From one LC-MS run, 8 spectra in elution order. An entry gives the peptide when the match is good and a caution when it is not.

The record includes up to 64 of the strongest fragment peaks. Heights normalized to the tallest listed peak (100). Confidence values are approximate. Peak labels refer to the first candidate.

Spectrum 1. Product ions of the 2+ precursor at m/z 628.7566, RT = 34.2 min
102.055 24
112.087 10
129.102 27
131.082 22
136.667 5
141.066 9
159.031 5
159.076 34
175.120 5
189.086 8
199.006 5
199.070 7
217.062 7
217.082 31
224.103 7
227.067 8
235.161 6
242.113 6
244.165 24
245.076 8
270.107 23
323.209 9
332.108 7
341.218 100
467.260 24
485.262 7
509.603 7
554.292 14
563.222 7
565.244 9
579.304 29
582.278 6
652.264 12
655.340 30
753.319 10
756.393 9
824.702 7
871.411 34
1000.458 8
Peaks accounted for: y3 (341.218); b2 (159.076); y9-H3PO4 (871.411); int. SE (217.082); y7-H3PO4 (655.340); y1-H2O (129.102); y5-H3PO4 (467.260); y2 (244.165); Imm-E (102.055); b3-H2O (270.107); a2 (131.082); y6-H3PO4 (554.292); y6 (652.264); y7 (753.319); y8-H3PO4 (756.393); y3-H2O (323.209); b2-H2O (141.066); y5 (565.244); y10-H3PO4 (1000.458); int. ED-H2O (227.067); int. TS (189.086); int. ED (245.076); int. SED (332.108); int. SE-H2O (199.070)
Sequences that fit: {"ASEDTTSGS[Phospho]PPK": "98%"}
Modifications: phosphorylation on S9
Elemental formula: C47H78N13O25P
Theoretical neutral mass: 1255.4969 Da
Error: +1.4 ppm
Stretches of unproven order: A1-S2, E3-T5, G8-S9, P11-K12

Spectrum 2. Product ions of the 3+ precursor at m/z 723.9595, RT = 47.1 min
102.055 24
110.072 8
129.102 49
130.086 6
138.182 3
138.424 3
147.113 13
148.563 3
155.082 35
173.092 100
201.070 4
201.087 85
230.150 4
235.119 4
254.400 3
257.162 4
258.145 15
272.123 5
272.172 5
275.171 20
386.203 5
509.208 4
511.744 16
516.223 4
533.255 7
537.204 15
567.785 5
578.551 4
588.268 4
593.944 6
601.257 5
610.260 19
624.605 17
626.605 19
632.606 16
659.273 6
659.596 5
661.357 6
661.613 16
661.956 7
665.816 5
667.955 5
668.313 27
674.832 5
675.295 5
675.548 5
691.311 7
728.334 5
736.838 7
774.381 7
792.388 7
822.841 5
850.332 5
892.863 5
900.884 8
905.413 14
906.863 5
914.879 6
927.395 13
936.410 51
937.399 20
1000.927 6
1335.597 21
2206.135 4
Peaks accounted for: a2 (173.092); b2 (201.087); y17-H3PO4++ (936.410); y1-H2O (129.102); y11++ (668.313); Imm-E (102.055); y11 (1335.597); y2 (275.171); y8++ (511.744); y2-NH3 (258.145); y1 (147.113); Imm-H (110.072); y16-H3PO4++ (900.884); y4 (533.255); y12++ (736.838); precursor-H3PO4+++ (691.311); y6 (792.388); y6-H2O (774.381); y1-NH3 (130.086); y5 (661.357); y18-H3PO4++ (1000.927); y3-H2O (386.203); y12-NH3++ (728.334); b3 (272.123); int. HP (235.119); y2-H2O (257.162); y4-NH3 (516.223)
Sequences that fit: {"AEASS[Phospho]GDHPTDTEMKEEQK": "50%", "AEAS[Phospho]SGDHPTDTEMKEEQK": "50%"}
The doubt is over which residue is modified.

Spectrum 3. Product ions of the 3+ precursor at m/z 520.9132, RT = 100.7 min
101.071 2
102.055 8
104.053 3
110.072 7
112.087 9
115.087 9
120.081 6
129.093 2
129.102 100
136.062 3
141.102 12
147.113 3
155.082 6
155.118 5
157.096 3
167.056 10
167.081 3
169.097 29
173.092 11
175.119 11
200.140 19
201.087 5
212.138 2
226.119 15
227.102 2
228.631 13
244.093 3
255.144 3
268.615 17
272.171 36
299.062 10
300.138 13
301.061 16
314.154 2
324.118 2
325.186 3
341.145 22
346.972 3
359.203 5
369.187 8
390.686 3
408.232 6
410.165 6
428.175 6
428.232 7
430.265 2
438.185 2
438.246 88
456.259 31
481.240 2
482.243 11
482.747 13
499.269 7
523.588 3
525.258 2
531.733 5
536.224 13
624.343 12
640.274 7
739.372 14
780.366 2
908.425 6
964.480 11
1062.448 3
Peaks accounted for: y4-H3PO4 (438.246); y2 (272.171); int. PQD (341.145); b2 (200.140); y4++ (268.615); y7-H3PO4 (739.372); int. PAM (300.138); y4 (536.224); y9-H3PO4++ (482.747); y6-H3PO4 (624.343); y1 (175.119); b5-NH3 (482.243); y9-H3PO4 (964.480); Imm-R-NH3 (112.087); int. PAMPQD (640.274); b5 (499.269); int. KPAM (428.232); b9-H2O (908.425); int. PQDS (428.175); y9++ (531.733); Imm-M (104.053); y2-NH3 (255.144); y9 (1062.448); Imm-Q (101.071)
Sequences that fit: {"AKPAMPQDSVPS[Phospho]PR": "80%", "AKPAMPQDS[Phospho]VPSPR": "15%"}
The doubt is over which residue is modified.

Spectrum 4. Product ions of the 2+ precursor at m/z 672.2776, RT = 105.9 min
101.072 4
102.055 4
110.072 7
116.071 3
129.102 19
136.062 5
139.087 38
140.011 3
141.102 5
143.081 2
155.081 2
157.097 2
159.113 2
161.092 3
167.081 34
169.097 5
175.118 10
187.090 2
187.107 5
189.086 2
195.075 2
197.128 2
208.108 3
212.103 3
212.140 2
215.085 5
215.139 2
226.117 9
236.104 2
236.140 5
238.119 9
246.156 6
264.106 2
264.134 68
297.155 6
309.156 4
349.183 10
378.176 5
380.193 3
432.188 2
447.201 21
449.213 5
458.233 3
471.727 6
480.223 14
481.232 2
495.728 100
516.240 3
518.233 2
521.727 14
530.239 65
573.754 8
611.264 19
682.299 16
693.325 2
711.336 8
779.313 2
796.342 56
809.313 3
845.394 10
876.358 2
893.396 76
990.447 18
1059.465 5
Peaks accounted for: y9++ (495.728); y8 (893.396); y10-H3PO4++ (530.239); y7 (796.342); y8++ (447.201); y5 (611.264); y9 (990.447); y6 (682.299); y4 (480.223); y1 (175.118); y3 (349.183); y11-H3PO4++ (573.754); b2 (187.107); b2-H2O (169.097); y10-H3PO4 (1059.465); int. PPN (309.156); int. PPNA (380.193); int. PN (212.103); y7-NH3 (779.313); a2 (159.113)
Sequences that fit: {"VSS[Phospho]PPNAMMSSR": "99%"}
Modifications: phosphorylation on S3
Elemental formula: C50H87N16O21PS2
Theoretical neutral mass: 1342.5411 Da
Error: -0.3 ppm
Stretches of unproven order: V1-S2

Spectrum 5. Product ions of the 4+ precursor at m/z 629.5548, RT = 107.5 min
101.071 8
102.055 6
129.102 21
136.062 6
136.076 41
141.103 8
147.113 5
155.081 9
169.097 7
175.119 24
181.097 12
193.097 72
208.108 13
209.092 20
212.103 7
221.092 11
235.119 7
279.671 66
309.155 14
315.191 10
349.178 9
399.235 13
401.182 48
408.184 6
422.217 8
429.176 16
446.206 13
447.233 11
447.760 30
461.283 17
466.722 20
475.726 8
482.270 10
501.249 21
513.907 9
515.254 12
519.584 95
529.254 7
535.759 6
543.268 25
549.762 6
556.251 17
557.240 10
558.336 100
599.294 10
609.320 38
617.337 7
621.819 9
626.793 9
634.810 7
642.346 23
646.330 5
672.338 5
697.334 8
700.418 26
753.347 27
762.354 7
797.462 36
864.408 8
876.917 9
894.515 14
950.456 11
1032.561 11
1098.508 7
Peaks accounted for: y5 (558.336); int. GY-CO (193.097); y5++ (279.671); Imm-Y (136.076); y8 (797.462); y9++ (447.760); int. PPNPH (543.268); y1 (175.119); b2-NH3 (209.092); y4 (461.283); b5-H2O (556.251); b4-NH3 (429.176); int. PPN (309.155); y9 (894.515); y8++ (399.235); b2-H2O (208.108); b4 (446.206); int. GY (221.092); b5-NH3 (557.240); y10-H3PO4++ (482.270); y6++ (315.191); int. PG (155.081); b12-H2O++ (626.793); int. PA-CO (141.103); a1 (101.071); int. PN (212.103); b15-H3PO4++ (762.354); int. PA (169.097); b10-H2O (1098.508); int. PH (235.119); b10-H2O++ (549.762)
Sequences that fit: {"QPGYQPPNPHPGPSS[Phospho]PPAAPASKR": "80%", "QPGYQPPNPHPGPS[Phospho]SPPAAPASKR": "5%"}
The doubt is over which residue is modified.

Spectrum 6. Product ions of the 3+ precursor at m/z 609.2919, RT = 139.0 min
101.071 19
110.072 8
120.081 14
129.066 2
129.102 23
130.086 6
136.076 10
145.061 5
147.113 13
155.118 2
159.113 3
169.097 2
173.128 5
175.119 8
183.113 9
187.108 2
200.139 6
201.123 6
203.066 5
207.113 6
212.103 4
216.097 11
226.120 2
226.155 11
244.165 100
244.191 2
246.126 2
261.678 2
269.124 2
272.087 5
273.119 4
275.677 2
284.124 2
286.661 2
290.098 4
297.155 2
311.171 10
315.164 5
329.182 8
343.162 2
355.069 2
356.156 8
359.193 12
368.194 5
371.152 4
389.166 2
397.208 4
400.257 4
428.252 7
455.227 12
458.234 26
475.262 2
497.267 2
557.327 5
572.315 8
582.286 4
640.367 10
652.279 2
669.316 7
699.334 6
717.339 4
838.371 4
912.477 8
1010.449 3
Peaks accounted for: y2 (244.165); y1-H2O (129.102); Imm-Q (101.071); y1 (147.113); y3 (359.193); y2-H2O (226.155); int. SQ (216.097); y6-H3PO4 (640.367); b3-H2O (311.171); b2-H2O (183.113); y9-H3PO4 (912.477); b3 (329.182); b4 (428.252); b2 (201.123); y1-NH3 (130.086); b7-H2O (699.334); int. SQV (315.164); int. SDS-H2O (272.087); y5 (557.327); a2 (173.128); int. SD (203.066); int. SG (145.061); a4 (400.257); int. SGQ (273.119); int. SDS (290.098); b7 (717.339); int. VS-CO (159.113); y9 (1010.449); int. VS-H2O (169.097); int. SQV-H2O (297.155); int. VS (187.108); b5-H2O (497.267); int. VSDS (389.166)
Sequences that fit: {"LSQVSDSVSGQT[Phospho]VVDPK": "70%", "LSQVSDSVS[Phospho]GQTVVDPK": "25%"}
The doubt is over which residue is modified.

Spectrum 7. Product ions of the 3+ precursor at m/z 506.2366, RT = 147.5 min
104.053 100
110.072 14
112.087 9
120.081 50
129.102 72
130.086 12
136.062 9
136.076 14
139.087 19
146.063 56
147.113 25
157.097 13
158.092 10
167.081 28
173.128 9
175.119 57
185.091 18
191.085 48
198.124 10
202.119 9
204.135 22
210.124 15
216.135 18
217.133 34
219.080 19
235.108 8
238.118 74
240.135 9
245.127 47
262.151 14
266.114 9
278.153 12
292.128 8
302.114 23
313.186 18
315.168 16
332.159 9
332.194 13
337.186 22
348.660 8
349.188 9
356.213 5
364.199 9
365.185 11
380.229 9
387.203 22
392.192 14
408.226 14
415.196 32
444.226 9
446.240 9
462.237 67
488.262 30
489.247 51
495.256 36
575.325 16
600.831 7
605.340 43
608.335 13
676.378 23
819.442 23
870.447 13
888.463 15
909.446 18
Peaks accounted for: Imm-M (104.053); y1-H2O (129.102); y4 (462.237); Imm-F (120.081); a2 (191.085); y1 (147.113); y7 (819.442); b2 (219.080); int. PSK (313.186); y5 (575.325); y8-H3PO4 (888.463); y2 (278.153); y1-NH3 (130.086); y3 (365.185); y4-H2O (444.226); y11-H3PO4++ (600.831)
Sequences that fit: {"MSPSKS[Phospho]PFLPSMK": "80%", "MSPS[Phospho]KSPFLPSMK": "15%"}
The doubt is over which residue is modified.

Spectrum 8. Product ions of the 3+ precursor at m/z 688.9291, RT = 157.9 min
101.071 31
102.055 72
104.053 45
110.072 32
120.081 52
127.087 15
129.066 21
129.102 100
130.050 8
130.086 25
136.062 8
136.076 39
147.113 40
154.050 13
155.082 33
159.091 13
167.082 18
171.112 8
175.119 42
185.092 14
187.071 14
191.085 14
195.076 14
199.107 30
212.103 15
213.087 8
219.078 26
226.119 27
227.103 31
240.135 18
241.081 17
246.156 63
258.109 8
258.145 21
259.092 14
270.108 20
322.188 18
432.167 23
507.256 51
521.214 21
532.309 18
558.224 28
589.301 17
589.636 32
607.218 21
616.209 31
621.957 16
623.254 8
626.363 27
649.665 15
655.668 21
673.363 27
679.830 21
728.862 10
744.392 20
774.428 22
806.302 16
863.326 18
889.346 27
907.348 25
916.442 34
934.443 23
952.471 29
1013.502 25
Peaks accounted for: Imm-E (102.055); y2 (246.156); Imm-M (104.053); y1 (175.119); Imm-Q (101.071); y10++ (616.209); b2 (219.078); y8-H3PO4 (907.348); y4 (521.214); b5 (607.218); y7-H3PO4 (806.302); a2 (191.085)
Sequences that fit: {"MSMQELNPETS[Phospho]TDC[Carbamidomethyl]DAR": "55%", "MSMQELNPETST[Phospho]DC[Carbamidomethyl]DAR": "40%"}
The doubt is over which residue is modified.

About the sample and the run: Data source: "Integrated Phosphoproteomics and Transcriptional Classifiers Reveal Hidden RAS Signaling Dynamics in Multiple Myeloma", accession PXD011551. Organism: Homo sapiens. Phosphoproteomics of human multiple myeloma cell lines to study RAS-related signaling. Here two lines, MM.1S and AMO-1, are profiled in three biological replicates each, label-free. Cells lysed in guanidine HCl, trypsin digested, desalted on C18, phosphopeptides enriched by Fe3+-IMAC; nanoLC 3.5 h gradient on C18, Q Exactive Plus, data-dependent HCD, label-free. Recorded for this sample: health: multiple myeloma; strain: AMO-1; extract: phosphopeptide enrichment (Fe3+-IMAC). Enzyme: trypsin. The mass spectrometer used was Q Exactive Plus, with HCD as the fragmentation method.